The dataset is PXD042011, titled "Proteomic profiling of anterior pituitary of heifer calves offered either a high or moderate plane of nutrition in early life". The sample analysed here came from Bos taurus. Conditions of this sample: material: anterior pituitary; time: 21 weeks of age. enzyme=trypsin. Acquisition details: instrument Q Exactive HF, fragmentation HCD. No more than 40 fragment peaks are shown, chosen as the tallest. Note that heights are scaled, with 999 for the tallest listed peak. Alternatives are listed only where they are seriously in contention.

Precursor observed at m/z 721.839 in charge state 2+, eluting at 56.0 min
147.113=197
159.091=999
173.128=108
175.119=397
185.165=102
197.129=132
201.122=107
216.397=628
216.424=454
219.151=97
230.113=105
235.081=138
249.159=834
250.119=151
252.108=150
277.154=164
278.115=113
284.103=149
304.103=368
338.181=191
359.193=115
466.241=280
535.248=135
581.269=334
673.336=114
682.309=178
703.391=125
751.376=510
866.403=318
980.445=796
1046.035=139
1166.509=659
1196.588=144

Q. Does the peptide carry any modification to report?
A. Modifications to report: none.

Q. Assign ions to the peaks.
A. immonium W 159.09, y1 175.12, a2 249.16, b2 277.15, y2 338.18, y3 466.24, y4 581.27, y6 751.38, y7 866.40, y8 980.45

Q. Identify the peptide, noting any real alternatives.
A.
#1 IYWNDGLDQYR, probability 0.99